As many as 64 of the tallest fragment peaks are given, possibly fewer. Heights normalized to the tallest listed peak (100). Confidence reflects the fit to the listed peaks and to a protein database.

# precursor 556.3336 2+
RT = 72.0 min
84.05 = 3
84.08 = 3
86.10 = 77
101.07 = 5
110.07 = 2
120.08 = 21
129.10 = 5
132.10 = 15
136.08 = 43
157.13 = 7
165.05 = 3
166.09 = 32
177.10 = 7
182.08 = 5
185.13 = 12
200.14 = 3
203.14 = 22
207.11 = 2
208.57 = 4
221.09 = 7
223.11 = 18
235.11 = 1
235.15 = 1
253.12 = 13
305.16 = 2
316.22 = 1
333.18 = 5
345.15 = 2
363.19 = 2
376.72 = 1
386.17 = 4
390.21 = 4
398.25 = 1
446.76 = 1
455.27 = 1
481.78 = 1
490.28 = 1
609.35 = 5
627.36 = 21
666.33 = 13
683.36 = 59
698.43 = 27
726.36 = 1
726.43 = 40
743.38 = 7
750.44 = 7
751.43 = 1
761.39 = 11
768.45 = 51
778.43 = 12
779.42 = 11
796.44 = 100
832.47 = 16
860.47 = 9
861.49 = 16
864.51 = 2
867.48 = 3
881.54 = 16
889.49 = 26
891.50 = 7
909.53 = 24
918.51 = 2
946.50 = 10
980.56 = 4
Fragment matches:
y1: 132.10
y2: 203.14
y3: 316.22
b6: 683.36
b7: 796.44
b8: 909.53
b8++: 455.27
b9: 980.56
y2-H2O: 185.13
b5-NH3++: 305.16
b6-NH3: 666.33
b6-H2O++: 333.18
b7-H2O: 778.43
b7-NH3: 779.42
b7-NH3++: 390.21
b9-H2O++: 481.78
a1: 101.07
a2: 200.14
a7: 768.45
a8: 881.54
imm Q-NH3: 84.05
imm L/I: 86.10
Best candidate: QVRNQGIIAL, probability 0.85 or another sequence or form, probability 0.15
Formula: C48H86N16O14; Monoisotopic mass: 1110.6509 Da; Intensity explained: 52%; Backbone bonds with an ion: 4 of 9; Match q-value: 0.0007; Protein match: Non-structural maintenance of chromosomes element 4 homolog A (NSMCE4A, Q9NXX6); Protein positions: 346-355; Protein's organism: Homo sapiens; Order not fixed by the main ion series: Q1-G6
Probable co-eluting peptide: RQITQVYGF [z=2] - y1 166.09, y2 223.11, y3 386.17, b3 398.25, b5 627.36, b6 726.43, b7 889.49

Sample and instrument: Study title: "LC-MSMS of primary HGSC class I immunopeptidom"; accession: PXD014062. The sample analysed here came from Homo sapiens. Conditions of this sample: material: ovarian tumor tissue; clinical group: high-grade serous ovarian carcinoma; extract: MHC class I immunoprecipitated peptides (W6/32). Keep in mind that nobody digested this sample with a protease before measuring it. Note that the instrument was Q Exactive HF.